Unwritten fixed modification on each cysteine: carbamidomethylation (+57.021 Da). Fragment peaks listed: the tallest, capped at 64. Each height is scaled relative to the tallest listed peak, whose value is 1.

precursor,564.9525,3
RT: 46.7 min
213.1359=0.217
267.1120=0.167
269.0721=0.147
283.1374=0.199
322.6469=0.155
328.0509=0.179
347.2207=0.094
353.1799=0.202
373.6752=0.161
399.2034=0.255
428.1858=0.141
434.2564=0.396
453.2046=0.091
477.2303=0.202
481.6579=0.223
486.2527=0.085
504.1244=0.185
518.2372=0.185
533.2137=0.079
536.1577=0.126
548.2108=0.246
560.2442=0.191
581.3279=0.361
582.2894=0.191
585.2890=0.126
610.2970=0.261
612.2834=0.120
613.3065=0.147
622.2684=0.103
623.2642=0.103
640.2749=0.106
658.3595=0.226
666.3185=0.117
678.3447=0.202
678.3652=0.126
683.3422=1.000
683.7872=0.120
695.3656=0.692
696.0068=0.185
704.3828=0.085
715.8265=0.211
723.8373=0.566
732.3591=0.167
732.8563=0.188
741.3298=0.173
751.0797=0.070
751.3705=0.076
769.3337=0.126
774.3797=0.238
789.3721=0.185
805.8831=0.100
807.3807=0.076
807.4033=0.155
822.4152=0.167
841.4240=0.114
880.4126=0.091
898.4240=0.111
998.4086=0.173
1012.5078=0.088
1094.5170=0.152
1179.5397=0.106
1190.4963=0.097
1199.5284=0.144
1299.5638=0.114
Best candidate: TKPANGNWENFSSLK - highly likely
Modified residues: none; Molecular formula: C75H113N21O24; Bonds covered: 6 of 14; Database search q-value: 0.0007; Protein: adenosine deaminase (Fjoh_3493, A5FE69); Protein's organism: Flavobacterium johnsoniae; Neutral mass: 1691.836 Da; Order not shown by the fragments: T1-K2, P3-N7, W8-E9, S13-K15
Matched peaks:
mz,ion
283.1374,internal PAN
347.2207,y3
434.2564,y4
581.3279,y5
640.2749,internal PANGNW
666.3185,b7-NH3
678.3447,y6-NH3
683.3422,b7
695.3656,y6
723.8373,y13-NH3(2+)
732.3591,y13(2+)
732.8563,y13(2+)+i
807.3807,y7-NH3

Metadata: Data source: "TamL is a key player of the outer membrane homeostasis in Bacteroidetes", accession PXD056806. Sample organism: Flavobacterium johnsoniae. Proteolytic enzyme: trypsin. The instrument was timsTOF Pro.